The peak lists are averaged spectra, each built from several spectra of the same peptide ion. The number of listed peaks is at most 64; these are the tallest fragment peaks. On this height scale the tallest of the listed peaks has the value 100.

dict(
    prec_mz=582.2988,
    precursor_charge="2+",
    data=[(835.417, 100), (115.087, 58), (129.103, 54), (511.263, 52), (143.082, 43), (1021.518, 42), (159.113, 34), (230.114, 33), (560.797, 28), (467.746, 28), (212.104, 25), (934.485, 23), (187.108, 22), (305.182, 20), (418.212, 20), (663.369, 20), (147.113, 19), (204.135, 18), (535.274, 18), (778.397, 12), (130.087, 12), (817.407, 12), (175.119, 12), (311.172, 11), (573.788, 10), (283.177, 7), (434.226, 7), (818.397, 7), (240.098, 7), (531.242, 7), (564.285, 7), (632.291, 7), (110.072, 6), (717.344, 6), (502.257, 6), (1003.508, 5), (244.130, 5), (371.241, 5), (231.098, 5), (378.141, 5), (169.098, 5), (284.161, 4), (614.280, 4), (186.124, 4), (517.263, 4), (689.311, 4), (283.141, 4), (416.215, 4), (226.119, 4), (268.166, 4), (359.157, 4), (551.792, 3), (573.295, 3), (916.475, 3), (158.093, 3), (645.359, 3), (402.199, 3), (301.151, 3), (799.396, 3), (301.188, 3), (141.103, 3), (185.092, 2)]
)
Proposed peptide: [Carbamyl]-VSVGDKTETGK, near certain, 99%
Modifications: carbamylation on the N-terminus | Molecular formula: C47H82N14O20 | Cleavages seen: 10 of 10
Ions assigned: 835.417 (y8); 115.087 (a1); 129.103 (y1-H2O); 511.263 (y10++); 143.082 (b1); 1021.518 (y10); 230.114 (b2); 467.746 (y9++); 212.104 (b2-H2O); 934.485 (y9); 187.108 (y2-NH3); 305.182 (y3); 418.212 (y8++); 663.369 (y6); 147.113 (y1); 204.135 (y2); 535.274 (y5); 778.397 (y7); 130.087 (y1-NH3); 817.407 (y8-H2O); 311.172 (b3-H2O); 573.788 (precursor-NH3++); 434.226 (y4); 818.397 (y8-NH3); 502.257 (y10-H2O++); 1003.508 (y10-H2O); 244.130 (DK internal); 231.098 (TE internal); 186.124 (y2-H2O); 517.263 (y5-H2O); 416.215 (y4-H2O); 359.157 (SVGD internal); 573.295 (precursor-H2O++); 916.475 (y9-H2O); 645.359 (y6-H2O); 402.199 (GDKT internal); 301.151 (GDK internal); 301.188 (a3)

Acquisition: This sample is of Escherichia coli origin. Spectra were acquired by HCD fragmentation.